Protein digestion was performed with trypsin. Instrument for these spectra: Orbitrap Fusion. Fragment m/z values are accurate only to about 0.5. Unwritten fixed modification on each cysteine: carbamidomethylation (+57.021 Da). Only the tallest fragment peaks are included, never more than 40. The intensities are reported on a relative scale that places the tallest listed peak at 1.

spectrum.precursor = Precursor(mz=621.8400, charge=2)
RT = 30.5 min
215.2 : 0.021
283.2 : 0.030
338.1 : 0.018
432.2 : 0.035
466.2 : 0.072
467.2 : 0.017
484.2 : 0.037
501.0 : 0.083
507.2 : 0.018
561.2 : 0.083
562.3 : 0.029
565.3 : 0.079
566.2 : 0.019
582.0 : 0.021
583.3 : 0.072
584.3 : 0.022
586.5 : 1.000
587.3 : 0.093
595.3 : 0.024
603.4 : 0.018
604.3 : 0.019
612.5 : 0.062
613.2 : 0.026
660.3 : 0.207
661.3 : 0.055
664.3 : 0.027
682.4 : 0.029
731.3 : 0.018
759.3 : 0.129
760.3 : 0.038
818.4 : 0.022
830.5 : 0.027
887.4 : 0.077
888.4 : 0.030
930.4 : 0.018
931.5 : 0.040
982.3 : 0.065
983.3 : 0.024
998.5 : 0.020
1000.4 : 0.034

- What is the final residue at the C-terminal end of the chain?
  R, arginine.

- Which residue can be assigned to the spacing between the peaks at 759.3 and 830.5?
  It works out to 71.2, which fits alanine (A) (residue mass 71.0).

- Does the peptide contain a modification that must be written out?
  None to report.

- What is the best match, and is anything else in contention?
  ELLGAVVEDAAR (confidence 99%)

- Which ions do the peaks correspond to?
  a2 at 215.2, y4 at 432.2, b5-H2O at 466.2, b5 at 484.2, y10++ at 501.0, y5 at 561.2, y5 isotope at 562.3, b6-H2O at 565.3, b6 at 583.3, b6 isotope at 584.3, y6 at 660.3, y6 isotope at 661.3, b7-H2O at 664.3, b7 at 682.4, y7 at 759.3, y7 isotope at 760.3, y8 at 830.5, y9 at 887.4, y9 isotope at 888.4, y10 at 1000.4

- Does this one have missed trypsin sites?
  Zero missed sites.

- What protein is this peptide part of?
  DNA repair protein RecN (B2M23_09565, A0AAC9W3C2), residues 157 to 168; number of other genes with the same peptide: 1.